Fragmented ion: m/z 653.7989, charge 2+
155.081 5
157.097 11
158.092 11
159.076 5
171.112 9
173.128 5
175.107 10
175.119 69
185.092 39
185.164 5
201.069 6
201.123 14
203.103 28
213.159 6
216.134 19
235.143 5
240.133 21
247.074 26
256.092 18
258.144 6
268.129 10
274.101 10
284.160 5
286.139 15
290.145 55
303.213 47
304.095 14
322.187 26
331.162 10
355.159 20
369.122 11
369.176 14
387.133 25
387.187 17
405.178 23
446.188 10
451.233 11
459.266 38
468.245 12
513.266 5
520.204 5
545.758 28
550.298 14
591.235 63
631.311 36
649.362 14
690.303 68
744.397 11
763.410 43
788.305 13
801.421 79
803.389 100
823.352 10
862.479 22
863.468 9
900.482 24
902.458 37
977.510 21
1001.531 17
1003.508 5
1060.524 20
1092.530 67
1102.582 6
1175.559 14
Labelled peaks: 158.092 is y1-NH3+ | 175.119 is y1+ | 240.133 is int. GTV-H2O | 247.074 is b2+ | 256.092 is int. DGT-H2O | 258.144 is int. GTV | 274.101 is int. DGT | 286.139 is int. VAD | 290.145 is y2+ | 304.095 is b3+ | 387.133 is b4-H2O+ | 405.178 is y3+ | 520.204 is y4+ | 591.235 is y5+ | 690.303 is y6+ | 803.389 is y7+ | 902.458 is y8+ | 1003.508 is y9+ | 1060.524 is y10+ | 1175.559 is y11+
ID: MDGTVLVADDDR, probability 0.99
Modifications: none | Calculated monoisotopic mass: 1305.5871 Da | Precursor mass error: -2.9 ppm | Taxon: Ruegeria pomeroyi | Order not fixed by the main ion series: none
Probably mixed in: TTTTVGLGDGLNR [z=2] - 203.103 is b2+ | 459.266 is y4+ | 631.311 is y6+ | 744.397 is y7+ | 801.421 is y8+ | 1001.531 is y10+ | 1102.582 is y11+

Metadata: Organisms in this study: Alteromonas macleodii and Ruegeria pomeroyi DSS-3. Conditions of this sample: strain: DSS-3; material: cells; medium: acetate. Enzyme: trypsin. Spectra from Orbitrap Fusion.